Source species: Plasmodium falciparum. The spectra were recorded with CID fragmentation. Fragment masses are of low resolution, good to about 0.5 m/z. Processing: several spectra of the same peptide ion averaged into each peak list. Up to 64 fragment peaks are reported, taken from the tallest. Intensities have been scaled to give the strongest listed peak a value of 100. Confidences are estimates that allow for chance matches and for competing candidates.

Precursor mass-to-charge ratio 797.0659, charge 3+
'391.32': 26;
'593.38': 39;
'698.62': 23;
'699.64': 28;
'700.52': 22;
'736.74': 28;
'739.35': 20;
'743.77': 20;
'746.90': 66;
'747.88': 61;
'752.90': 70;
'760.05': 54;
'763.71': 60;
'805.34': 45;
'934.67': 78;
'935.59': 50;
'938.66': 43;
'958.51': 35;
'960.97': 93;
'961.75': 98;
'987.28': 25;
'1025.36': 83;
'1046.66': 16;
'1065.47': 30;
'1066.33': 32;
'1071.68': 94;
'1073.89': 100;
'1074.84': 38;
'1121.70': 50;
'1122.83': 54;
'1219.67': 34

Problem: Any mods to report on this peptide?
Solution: Yes; phosphorylation on S5.

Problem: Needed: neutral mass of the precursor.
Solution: Neutral mass: 2388.176 Da; formula: (m/z − 1.00728) × 3.

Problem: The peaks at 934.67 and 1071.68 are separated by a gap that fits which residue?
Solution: Taking the difference yields 137.01, in agreement with histidine (H), residue mass 137.06.

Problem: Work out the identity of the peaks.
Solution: 391.32 -> y3 +MIK | 593.38 -> y5 +SD | 934.67 -> y8 +DLI | 1071.68 -> y9 +H | 805.34 -> y14++ | 1219.67 -> b11 | 1065.47 -> b19++ | 1025.36 -> y19-H3PO4++ | 1121.70 -> b11-H3PO4 | 736.74 -> b14-H3PO4++ | 935.59 -> y8 M+1

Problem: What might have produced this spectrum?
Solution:
#1 NKKGS(ph)GEPLIDVHDLISDMIK | very high

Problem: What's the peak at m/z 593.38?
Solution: m/z 593.38 is due to y5, that is, the last 5 residues (SDMIK), charge 1+.

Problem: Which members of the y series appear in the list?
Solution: y3, y5, y8, y9 and y14.